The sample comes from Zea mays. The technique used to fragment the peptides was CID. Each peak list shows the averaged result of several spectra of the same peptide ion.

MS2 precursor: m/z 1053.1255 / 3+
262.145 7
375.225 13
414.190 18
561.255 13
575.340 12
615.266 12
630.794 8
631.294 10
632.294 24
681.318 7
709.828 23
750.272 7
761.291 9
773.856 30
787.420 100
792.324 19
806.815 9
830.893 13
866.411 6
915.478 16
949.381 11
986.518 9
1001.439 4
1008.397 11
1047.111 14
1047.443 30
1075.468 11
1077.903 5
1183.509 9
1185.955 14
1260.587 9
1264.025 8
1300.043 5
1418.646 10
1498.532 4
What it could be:
1. GNLEFAC[+57.0215]SESDC[+57.0215]GAIQGTGGC[+57.0215]AQPDSLLSR (prob. 99%)
Explained intensity: 82%
Cleavages seen: 16 of 29
What each peak is: 787.420 (y7), 1047.443 (precursor-NH3^3+), 773.856 (y15^2+), 632.294 (b6), 709.828 (y14^2+), 792.324 (b7), 414.190 (b4), 915.478 (y8), 1047.111 (precursor-H2O^3+), 375.225 (y3), 561.255 (b5), 575.340 (y5), 615.266 (b6-NH3), 1008.397 (b9), 1075.468 (y21^2+), 631.294 (y12^2+ M+1), 1418.646 (y14), 1260.587 (y12), 1183.509 (y23^2+), 986.518 (y9), 630.794 (y12^2+), 681.318 (y13^2+), 262.145 (y2), 1498.532 (b14)